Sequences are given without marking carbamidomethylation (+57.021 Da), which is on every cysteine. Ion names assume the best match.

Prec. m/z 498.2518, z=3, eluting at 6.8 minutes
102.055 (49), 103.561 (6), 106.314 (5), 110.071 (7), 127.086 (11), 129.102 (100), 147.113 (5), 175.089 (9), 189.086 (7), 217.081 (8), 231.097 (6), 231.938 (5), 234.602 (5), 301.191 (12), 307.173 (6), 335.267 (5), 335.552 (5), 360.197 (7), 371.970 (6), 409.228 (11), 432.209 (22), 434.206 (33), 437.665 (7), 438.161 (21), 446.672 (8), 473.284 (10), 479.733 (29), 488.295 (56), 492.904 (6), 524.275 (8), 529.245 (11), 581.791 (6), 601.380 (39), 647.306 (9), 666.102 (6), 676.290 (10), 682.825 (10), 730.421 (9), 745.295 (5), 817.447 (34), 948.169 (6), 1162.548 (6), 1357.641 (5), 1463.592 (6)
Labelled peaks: 147.113: y1 +K, 488.295: y4 +GRQ, 601.380: y5 +L, 301.191: y5++, 730.421: y6 +E, 817.447: y7 +S, 409.228: y7++, 524.275: y9++ +TE, 1162.548: y10 +D, 581.791: y10++, 647.306: y11++ +M, 682.825: y12++ +A, 676.290: b6, 129.102: y1-H2O, 529.245: b5-H2O, 102.055: immonium E
Sequence: KAMDTESELGRQK (near certain)
Mass error: -1.1 ppm
Cleavages seen: 9 of 12
Precursor neutral mass: 1491.734 Da

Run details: The sample was obtained from Homo sapiens. Experimental condition: material: ejaculated spermatozoa. The digesting enzyme was trypsin. Fragmentation technique: HCD.